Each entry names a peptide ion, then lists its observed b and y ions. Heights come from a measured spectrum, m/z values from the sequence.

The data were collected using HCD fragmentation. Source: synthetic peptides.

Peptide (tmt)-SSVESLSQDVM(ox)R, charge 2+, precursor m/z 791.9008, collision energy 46
175.119	95	y1
317.202	46	b1
404.234	82	b2
421.223	2	y3
503.303	53	b3
632.345	99	b4
719.377	100	b5
832.461	24	b6
919.493	15	b7
1047.552	5	b8
1162.579	14	b9

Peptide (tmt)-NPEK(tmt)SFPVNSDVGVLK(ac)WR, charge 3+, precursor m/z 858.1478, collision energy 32
175.119	12	y1
344.213	37	b1
361.198	5	y2
464.287	10	b4^2
507.803	22	b5^2
531.304	5	y3
570.308	7	b3
581.337	100	b6^2
629.863	8	b7^2
644.388	7	y4
679.398	32	b8^2
706.388	9	y12^2
736.419	21	b9^2
743.456	3	y5
779.922	9	y13^2
800.478	18	y6
837.449	54	b11^2
886.983	12	b12^2
899.546	32	y7
915.494	11	b13^2
927.566	2	b4
965.028	10	b14^2
1002.067	6	y15^2
1014.573	8	y8
1021.570	6	b15^2
1066.589	2	y16^2
1101.605	10	y9
1115.115	24	y17^2
1161.667	6	b6
1199.662	6	b17^2
1215.648	14	y10
1314.716	4	y11
1411.769	24	y12
1558.838	2	y13

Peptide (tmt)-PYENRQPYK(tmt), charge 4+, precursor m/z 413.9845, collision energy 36
318.700	10	y3^2
376.276	100	y1
445.240	31	b5^2
490.286	17	b2
509.269	45	b6^2
517.801	54	y6^2
539.339	39	y2
582.322	68	y7^2
619.329	4	b3
636.392	52	y3
663.854	7	y8^2
764.450	9	y4

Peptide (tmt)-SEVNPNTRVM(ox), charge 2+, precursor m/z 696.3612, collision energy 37
265.122	5	y2
317.202	12	b1
446.245	39	b2
522.270	2	y4
538.264	1	y9^2
545.313	32	b3
564.304	71	b8^2
613.838	21	b9^2
636.313	1	y5
659.356	100	b4
733.366	12	y6
756.409	3	b5
847.409	7	y7
870.452	17	b6
946.477	8	y8
971.500	13	b7
1075.520	4	y9
1127.601	3	b8

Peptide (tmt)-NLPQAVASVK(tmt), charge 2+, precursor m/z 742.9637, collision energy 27
344.213	25	b1
376.276	25	y1
457.297	100	b2
1028.630	50	y8

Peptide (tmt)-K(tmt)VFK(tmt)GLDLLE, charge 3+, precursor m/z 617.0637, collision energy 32
148.060	50	y1
261.145	50	y2
294.218	33	b1^2
343.752	33	b2^2
417.286	17	b3^2
595.915	17	b4^2
624.426	8	b5^2
680.968	17	b6^2
738.481	100	b7^2
795.023	67	b8^2
851.565	17	b9^2

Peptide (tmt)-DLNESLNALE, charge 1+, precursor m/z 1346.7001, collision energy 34
261.145	2	y2
345.197	68	b1
458.281	38	b2
572.324	54	b3
701.367	85	b4
788.399	100	b5
901.483	47	b6
1015.526	90	b7
1086.563	62	b8
1199.647	21	b9

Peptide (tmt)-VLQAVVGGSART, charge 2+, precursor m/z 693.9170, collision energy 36
120.066	3	y1
276.167	3	y2
329.239	100	b1
347.204	3	y3
434.236	3	y4
442.323	69	b2
491.257	5	y5
548.279	20	y6
570.381	44	b3
634.388	43	b11^2
641.418	51	b4
647.347	26	y7
740.487	53	b5
746.416	20	y8
817.453	37	y9
839.555	25	b6
896.577	8	b7
945.511	37	y10
953.598	7	b8
1040.630	6	b9
1058.595	67	y11
1111.667	6	b10

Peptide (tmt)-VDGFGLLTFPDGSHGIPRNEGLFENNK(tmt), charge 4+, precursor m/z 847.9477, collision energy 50
329.239	14	b1
376.276	11	y1
444.266	31	b2
490.319	5	y2
501.287	29	b3
604.362	6	y3
648.355	29	b4
705.377	100	b5
733.404	4	y4
818.461	38	b6
880.473	3	y5
931.545	7	b7
1032.593	1	b8
1050.578	1	y7